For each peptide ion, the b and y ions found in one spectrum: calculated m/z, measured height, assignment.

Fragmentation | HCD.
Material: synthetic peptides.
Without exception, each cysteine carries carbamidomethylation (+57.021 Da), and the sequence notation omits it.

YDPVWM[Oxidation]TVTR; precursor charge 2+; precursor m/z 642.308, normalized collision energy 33
175.119	6	y1
276.167	6	y2
279.098	17	b2
375.235	4	y3
376.150	7	b3
405.202	10	y6^2
454.737	2	y7^2
475.219	3	b4
476.283	16	y4
503.263	100	y8^2
560.776	2	y9^2
623.318	22	y5
661.298	1	b5
809.397	83	y6
908.466	18	y7
1005.519	23	y8
1120.546	2	y9

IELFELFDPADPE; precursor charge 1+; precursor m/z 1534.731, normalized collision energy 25
243.134	14	b2
245.113	41	y2
356.218	24	b3
360.140	13	y3
503.286	39	b4
528.230	100	y5
632.329	86	b5
643.257	26	y6
745.413	83	b6
790.325	9	y7
892.482	46	b7
903.409	7	y8
1007.508	97	b8
1032.452	4	y9
1175.598	11	b10
1179.520	3	y10
1290.625	31	b11

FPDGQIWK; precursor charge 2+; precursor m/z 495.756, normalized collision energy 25
147.113	5	y1
245.128	6	b2
333.192	5	y2
360.155	2	b3
422.222	100	y7^2
631.356	5	y5
658.320	3	b6
746.383	32	y6
843.436	24	y7

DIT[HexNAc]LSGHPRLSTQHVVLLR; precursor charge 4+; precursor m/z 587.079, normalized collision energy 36
175.119	15	y1
229.118	30	b2
368.745	6	y6^2
401.287	2	y3
500.355	16	y4
567.329	10	y15^3
599.424	13	y5
605.023	11	y16^3
661.407	2	y11^2
709.933	37	y12^2
736.483	7	y6
741.383	1	b12^2
778.463	9	y13^2
806.973	35	y14^2
850.489	100	y15^2
907.031	45	y16^2
1052.621	2	y9
1165.705	2	y10

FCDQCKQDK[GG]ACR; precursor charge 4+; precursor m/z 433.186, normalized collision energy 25
175.119	12	y1
203.597	4	y3^2
308.106	29	b2
324.666	12	y4^2
335.150	56	y2
382.179	8	y5^2
406.187	100	y3
423.133	11	b3
436.536	9	y9^3
474.879	18	y10^3
510.256	17	y7^2
528.222	79	y11^3
541.705	19	b8^2
590.271	27	y8^2
654.301	8	y9^2

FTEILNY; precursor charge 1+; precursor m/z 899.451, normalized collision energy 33
182.081	8	y1
249.123	28	b2
296.124	41	y2
378.166	100	b3
409.208	8	y3
491.250	72	b4
604.334	10	b5
718.377	6	b6

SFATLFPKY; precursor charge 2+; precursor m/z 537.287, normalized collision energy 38
182.081	8	y1
235.108	49	b2
306.145	10	b3
310.176	30	y2
407.229	100	y3
554.297	24	y4
667.381	4	y5
768.429	8	y6
839.466	18	y7

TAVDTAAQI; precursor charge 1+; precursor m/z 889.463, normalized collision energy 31
173.092	100	b2
260.160	50	y2
272.160	33	b3
331.198	20	y3
387.187	94	b4
402.235	6	y4
488.235	49	b5
503.282	6	y5
559.272	74	b6
630.309	57	b7
758.368	17	b8

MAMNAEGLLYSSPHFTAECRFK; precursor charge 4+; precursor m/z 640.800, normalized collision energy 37
147.113	15	y1
203.085	41	b2
294.181	8	y2
305.660	4	y4^2
334.125	6	b3
448.168	9	b4
450.282	7	y3
519.205	16	b5
529.758	5	y8^2
598.287	57	y9^2
610.313	42	y4
646.814	100	y10^2
681.332	12	y17^3
690.330	17	y11^2
705.269	12	b7
733.846	54	y12^2
739.356	18	y5
751.842	4	b14^2
810.393	36	y6
815.378	68	y13^2
818.354	10	b8
871.920	31	y14^2
911.440	90	y7
956.972	10	y16^2
1021.494	4	y17^2
1058.509	93	y8
1195.568	22	y9
1292.620	36	y10
1379.652	10	y11
1466.685	13	y12
1629.748	7	y13

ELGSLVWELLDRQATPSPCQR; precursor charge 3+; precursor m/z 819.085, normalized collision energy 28
175.119	13	y1
243.134	16	b2
300.155	3	b3
372.677	10	y6^2
500.271	3	b5
560.261	10	y4
599.340	6	b6
600.799	10	y10^2
658.312	13	y11^2
714.854	10	y12^2
744.346	42	y6
771.396	19	y13^2
835.918	32	y14^2
845.393	10	y7
914.462	6	b8
916.431	6	y8
928.957	100	y15^2
978.491	68	y16^2
1027.546	13	b9
1035.033	16	y17^2
1078.549	10	y18^2
1107.060	52	y19^2